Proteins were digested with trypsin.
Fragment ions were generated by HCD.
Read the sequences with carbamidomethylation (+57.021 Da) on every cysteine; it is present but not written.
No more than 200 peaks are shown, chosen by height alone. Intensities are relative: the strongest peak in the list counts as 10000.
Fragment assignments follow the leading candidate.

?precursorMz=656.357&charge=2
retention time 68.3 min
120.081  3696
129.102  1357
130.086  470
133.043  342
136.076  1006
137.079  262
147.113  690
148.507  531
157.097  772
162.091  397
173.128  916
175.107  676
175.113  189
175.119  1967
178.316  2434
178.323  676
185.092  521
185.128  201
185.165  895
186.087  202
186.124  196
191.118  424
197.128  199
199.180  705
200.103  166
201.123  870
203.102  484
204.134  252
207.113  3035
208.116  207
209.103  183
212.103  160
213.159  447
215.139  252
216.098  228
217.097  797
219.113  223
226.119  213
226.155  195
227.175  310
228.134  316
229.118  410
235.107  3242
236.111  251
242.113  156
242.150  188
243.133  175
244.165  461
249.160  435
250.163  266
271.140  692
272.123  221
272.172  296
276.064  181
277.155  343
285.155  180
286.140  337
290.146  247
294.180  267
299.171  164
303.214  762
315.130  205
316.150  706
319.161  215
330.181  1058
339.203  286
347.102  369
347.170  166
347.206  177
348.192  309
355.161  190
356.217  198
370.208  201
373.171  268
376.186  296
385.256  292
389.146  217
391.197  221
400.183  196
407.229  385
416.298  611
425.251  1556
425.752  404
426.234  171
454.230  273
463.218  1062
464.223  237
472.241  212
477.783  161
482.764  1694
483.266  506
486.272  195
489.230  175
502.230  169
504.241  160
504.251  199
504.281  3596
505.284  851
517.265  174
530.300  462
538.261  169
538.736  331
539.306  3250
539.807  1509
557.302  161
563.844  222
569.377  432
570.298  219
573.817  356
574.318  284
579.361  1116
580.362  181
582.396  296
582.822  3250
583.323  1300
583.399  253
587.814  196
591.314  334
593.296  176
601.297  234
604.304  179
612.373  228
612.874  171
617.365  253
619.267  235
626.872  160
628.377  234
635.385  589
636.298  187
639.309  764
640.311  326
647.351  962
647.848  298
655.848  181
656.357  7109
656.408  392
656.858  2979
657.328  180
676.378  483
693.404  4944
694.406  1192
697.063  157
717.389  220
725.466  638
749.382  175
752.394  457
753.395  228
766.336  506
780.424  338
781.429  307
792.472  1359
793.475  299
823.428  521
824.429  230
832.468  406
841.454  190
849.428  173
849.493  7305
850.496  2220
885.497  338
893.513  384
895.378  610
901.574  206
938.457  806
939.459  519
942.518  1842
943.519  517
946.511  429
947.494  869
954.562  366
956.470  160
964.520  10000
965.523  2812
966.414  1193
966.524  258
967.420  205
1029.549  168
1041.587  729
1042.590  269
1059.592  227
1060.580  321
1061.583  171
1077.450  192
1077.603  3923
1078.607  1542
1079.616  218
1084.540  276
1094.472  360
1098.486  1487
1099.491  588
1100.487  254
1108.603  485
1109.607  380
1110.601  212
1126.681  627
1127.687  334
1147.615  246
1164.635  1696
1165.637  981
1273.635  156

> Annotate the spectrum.
175.119: y1 +R; 303.214: y2 +K; 416.298: y3 +I; 579.361: y4 +Y; 693.404: y5 +N; 347.206: y5²⁺; 792.472: y6 +V; 849.493: y7 +G; 425.251: y7²⁺; 964.520: y8 +D; 482.764: y8²⁺; 1077.603: y9 +L; 539.306: y9²⁺; 1164.635: y10 +S; 582.822: y10²⁺; 235.107: b2 +FS; 348.192: b3 +L; 463.218: b4 +D; 676.378: y5-NH3; 832.468: y7-NH3; 946.511: y8-H2O; 947.494: y8-NH3; 1059.592: y9-H2O; 1060.580: y9-NH3; 530.300: y9-H2O²⁺; 1147.615: y10-NH3; 573.817: y10-H2O²⁺; 217.097: b2-H2O; 330.181: b3-H2O; 502.230: b5-H2O; 601.297: b6-H2O; 207.113: a2; 647.351: prec-H2O²⁺; 656.357: prec²⁺; 129.102: GV-CO internal; 157.097: GV internal; 173.128: SL-CO internal; 201.123: SL internal; 229.118: LD internal; 249.160: YI-CO internal; 271.140: GVN internal; 272.123: DGV internal; 277.155: YI internal; 286.140: LDG internal; 316.150: SLD internal; 373.171: SLDG internal; 391.197: NYI internal; 120.081: F immonium; 136.076: Y immonium; 137.079: Y immonium M+1; 208.116: a2 M+1; 236.111: b2 M+1; 425.752: y7²⁺ M+1; 464.223: b4 M+1; 483.266: y8²⁺ M+1; 539.807: y9²⁺ M+1; 574.318: y10-H2O²⁺ M+1; 580.362: y4 M+1; 583.323: y10²⁺ M+1; 647.848: prec-H2O²⁺ M+1; 656.858: prec²⁺ M+1; 694.406: y5 M+1; 793.475: y6 M+1; 850.496: y7 M+1; 965.523: y8 M+1; 966.524: y8 M+2; 1061.583: y9-NH3 M+1; 1078.607: y9 M+1; 1079.616: y9 M+2; 1165.637: y10 M+1

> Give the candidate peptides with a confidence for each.
FSLDGVNYIKR (confidence 0.99)

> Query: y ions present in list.
y1, y2, y3, y4, y5, y6, y7, y8, y9 and y10.

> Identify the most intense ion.
m/z 964.520 is identified as y8, representing the last 8 residues (DGVNYIKR), charge 1+.

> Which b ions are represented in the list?
b2, b3 and b4.

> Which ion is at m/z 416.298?
At m/z 416.298 the ion is y3, which denotes the last 3 residues (IKR), charge 1+.